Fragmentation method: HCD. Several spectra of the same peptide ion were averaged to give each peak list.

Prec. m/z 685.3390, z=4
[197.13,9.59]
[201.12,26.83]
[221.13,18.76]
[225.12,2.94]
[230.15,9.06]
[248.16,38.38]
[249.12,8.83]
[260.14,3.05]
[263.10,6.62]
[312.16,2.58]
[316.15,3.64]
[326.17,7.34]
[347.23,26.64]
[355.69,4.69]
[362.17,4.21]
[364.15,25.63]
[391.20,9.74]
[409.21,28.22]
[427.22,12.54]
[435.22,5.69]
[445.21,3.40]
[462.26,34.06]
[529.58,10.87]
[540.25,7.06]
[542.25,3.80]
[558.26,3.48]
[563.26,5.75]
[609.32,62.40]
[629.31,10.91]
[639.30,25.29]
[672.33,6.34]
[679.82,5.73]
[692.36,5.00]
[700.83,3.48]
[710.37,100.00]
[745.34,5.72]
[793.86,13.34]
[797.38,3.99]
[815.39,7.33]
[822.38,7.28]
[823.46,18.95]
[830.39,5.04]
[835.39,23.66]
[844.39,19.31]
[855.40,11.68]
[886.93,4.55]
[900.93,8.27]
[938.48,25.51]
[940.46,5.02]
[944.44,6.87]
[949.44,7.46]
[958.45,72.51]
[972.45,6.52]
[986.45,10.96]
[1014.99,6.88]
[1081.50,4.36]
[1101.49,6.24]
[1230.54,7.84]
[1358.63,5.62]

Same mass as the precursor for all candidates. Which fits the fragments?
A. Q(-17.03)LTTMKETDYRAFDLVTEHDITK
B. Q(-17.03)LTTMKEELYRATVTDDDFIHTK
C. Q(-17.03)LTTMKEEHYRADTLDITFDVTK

The answer is Q(-17.03)LTTMKEEHYRADTLDITFDVTK, option C. In terms of matched b and y ions, the counts are 6 for A, 7 for B and 24 for C.

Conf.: high, 99%
Peak annotations:
a2 197.13
VT internal 201.12
TF-28 internal 221.13
b2 225.12
y2-18 230.15
y2 248.16
TF internal 249.12
MK internal 260.14
FD internal 263.10
DVT internal 316.15
b3 326.17
y3 347.23
y6^2 355.69
FDV internal 362.17
TFD internal 364.15
b4-18 409.21
b4 427.22
y4 462.26
b13^3 529.58
b5-18 540.25
b5 558.26
b14^3 563.26
y5 609.32
y21^4 629.31
b16^3 639.30
y6-18 692.36
b11^2 700.83
y6 710.37
b13^2 793.86
b7-18 797.38
b7 815.39
y7 823.46
b14-18^2 835.39
b14^2 844.39
b15^2 900.93
y8 938.48
b8 944.44
b16-18^2 949.44
b16^2 958.45
b17^2 1014.99
b9 1081.50